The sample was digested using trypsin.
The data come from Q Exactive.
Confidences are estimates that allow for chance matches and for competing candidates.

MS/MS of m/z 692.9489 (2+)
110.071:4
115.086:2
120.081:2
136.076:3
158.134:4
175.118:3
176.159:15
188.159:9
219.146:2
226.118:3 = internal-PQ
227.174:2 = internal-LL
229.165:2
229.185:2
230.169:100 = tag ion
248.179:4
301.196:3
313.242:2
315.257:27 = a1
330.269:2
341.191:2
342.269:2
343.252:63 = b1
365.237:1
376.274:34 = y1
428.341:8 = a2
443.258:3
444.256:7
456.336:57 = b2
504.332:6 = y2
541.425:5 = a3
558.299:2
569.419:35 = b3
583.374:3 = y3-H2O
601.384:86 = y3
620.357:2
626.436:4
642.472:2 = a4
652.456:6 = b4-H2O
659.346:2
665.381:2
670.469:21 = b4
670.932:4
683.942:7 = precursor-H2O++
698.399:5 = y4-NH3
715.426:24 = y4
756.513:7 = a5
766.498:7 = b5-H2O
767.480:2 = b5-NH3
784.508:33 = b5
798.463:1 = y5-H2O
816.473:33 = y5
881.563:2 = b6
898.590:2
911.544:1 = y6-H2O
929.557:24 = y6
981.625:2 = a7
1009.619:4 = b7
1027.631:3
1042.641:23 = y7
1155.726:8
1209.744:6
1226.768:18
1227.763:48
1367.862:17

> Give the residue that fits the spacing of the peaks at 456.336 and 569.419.
The spacing of 113.083 matches leucine or isoleucine (L/I), whose residue mass is 113.084.

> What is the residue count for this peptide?
A total of 8 residues.

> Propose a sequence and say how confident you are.
[+229.1629]-LLLTNPQK[+229.1629]
Match confidence: 99%
Other candidates: nothing close

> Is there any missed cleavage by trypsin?
No.

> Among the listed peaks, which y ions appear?
y1, y2, y3, y4, y5, y6 and y7.

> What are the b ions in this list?
b1, b2, b3, b4, b5, b6 and b7.

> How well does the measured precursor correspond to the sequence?
The mass error is -1.6 ppm, as the calculated m/z is 692.9500.